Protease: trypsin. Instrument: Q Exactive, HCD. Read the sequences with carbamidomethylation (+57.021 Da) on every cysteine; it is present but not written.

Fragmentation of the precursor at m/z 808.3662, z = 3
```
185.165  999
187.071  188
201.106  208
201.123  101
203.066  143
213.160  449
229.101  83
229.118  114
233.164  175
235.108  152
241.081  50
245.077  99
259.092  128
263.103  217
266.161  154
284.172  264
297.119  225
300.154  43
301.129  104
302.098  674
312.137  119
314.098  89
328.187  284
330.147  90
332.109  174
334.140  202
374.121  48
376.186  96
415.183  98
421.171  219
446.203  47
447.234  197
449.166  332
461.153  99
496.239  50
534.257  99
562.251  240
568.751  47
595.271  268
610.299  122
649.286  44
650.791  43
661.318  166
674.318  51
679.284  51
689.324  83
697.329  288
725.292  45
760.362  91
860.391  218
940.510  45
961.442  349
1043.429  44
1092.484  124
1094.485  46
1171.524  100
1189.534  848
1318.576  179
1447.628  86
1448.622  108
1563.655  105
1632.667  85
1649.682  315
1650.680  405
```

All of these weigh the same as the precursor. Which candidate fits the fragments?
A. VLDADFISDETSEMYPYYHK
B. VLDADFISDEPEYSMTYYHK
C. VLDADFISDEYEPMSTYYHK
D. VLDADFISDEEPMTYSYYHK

Result: D, VLDADFISDEEPMTYSYYHK. Ion matches (b and y): 9 for A, 10 for B, 9 for C and 15 for D.

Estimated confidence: 99%
Interpreted peaks: a2 at 185.165 | internal DA at 187.071 | internal PM-CO at 201.106 | internal IS at 201.123 | internal SD at 203.066 | b2 at 213.160 | internal PM at 229.101 | internal LD at 229.118 | internal DF-CO at 235.108 | internal EE-H2O at 241.081 | internal DE at 245.077 | internal EE at 259.092 | internal DF at 263.103 | y2-H2O at 266.161 | y2 at 284.172 | internal LDA at 300.154 | internal YH at 301.129 | internal DAD at 302.098 | internal PMT-H2O at 312.137 | internal SDE-H2O at 314.098 | b3 at 328.187 | internal PMT at 330.147 | internal SDE at 332.109 | internal ADF at 334.140 | internal DEE at 374.121 | internal DFI at 376.186 | internal LDAD at 415.183 | y3 at 447.234 | internal DADF at 449.166 | internal SDEE at 461.153 | b5-H2O at 496.239 | y9 2+ at 595.271 | y4 at 610.299 | y10-H2O 2+ at 650.791 | b6 at 661.318 | y5 at 697.329 | y6 at 860.391 | y7 at 961.442 | y8 at 1092.484 | y9-H2O at 1171.524 | y9 at 1189.534 | y10 at 1318.576 | y11 at 1447.628 | y11 M+1 at 1448.622 | y13 at 1649.682 | y13 M+1 at 1650.680